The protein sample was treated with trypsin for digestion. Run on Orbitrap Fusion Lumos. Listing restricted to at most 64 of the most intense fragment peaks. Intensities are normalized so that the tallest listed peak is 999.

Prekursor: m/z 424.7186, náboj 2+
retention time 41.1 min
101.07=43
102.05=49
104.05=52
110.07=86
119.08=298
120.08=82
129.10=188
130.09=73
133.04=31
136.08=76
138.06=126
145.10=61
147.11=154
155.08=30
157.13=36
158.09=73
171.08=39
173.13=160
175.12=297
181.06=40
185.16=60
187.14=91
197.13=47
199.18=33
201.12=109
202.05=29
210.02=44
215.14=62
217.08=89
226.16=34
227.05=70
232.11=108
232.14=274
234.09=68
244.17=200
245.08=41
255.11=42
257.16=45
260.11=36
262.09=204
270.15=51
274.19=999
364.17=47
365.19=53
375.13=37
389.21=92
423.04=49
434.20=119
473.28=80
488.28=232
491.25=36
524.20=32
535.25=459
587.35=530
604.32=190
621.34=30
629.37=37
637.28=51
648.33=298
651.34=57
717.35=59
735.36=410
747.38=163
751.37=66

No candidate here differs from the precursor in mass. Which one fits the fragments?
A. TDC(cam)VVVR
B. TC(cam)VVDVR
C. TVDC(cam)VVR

Option B, TC(cam)VVDVR.

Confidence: very strong
Fragment annotation:
| m/z | ion |
|---|---|
| 175.12 | y1 |
| 274.19 | y2 |
| 389.21 | y3 |
| 488.28 | y4 |
| 587.35 | y5 |
| 747.38 | y6 |
| 262.09 | b2 |
| 158.09 | y1-NH3 |
| 257.16 | y2-NH3 |
| 365.19 | y6-H2O^2 |
| 234.09 | a2 |
| 133.04 | imm(C(cam)) |
Further peaks fit a co-eluting peptide: LSITSDGR [z=2] - b2 201.12, y2 232.14, y4 434.20, y5 535.25, y6 648.33, y7 735.36